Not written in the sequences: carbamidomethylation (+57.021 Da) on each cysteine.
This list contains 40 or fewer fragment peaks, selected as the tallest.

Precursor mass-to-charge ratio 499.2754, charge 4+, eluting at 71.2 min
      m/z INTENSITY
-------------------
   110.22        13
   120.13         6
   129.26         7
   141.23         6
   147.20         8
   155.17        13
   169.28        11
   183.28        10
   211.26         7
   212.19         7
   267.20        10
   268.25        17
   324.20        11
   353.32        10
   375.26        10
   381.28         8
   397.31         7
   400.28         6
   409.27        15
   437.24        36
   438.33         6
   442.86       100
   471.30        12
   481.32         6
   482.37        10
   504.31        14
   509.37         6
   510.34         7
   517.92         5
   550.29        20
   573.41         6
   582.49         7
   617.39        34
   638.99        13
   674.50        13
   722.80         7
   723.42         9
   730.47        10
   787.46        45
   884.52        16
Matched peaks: 437.24 (b(4)), 550.29 (b(5)), 409.27 (a(4)), 674.50 (y(13)++), 638.99 (y(12)++), 324.20 (b(3)), 267.20 (b(2)), 482.37 (y(14)+++), 147.20 (y(1)), 722.80 (y(14)++), 582.49 (y(11)++), 573.41 (y(11)-H2O++), 438.33 (b(4) iso1), 517.92 (y(10)++)
Best match: HEGIIPALESSHALAHALK
Match probability: 0.99
Modified residues: none | Elemental formula: C89H144N26O26 | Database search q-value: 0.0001 | Stretches of unproven order: H1-E2, S10-L18

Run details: Recorded for this sample: organism: Salmonella enterica serovar Typhimurium; material: cells; medium: M9CA medium with glucose. The protein sample was treated with trypsin for digestion. For these measurements the instrument was Orbitrap Fusion Lumos. Fragment m/z values are accurate only to about 0.5.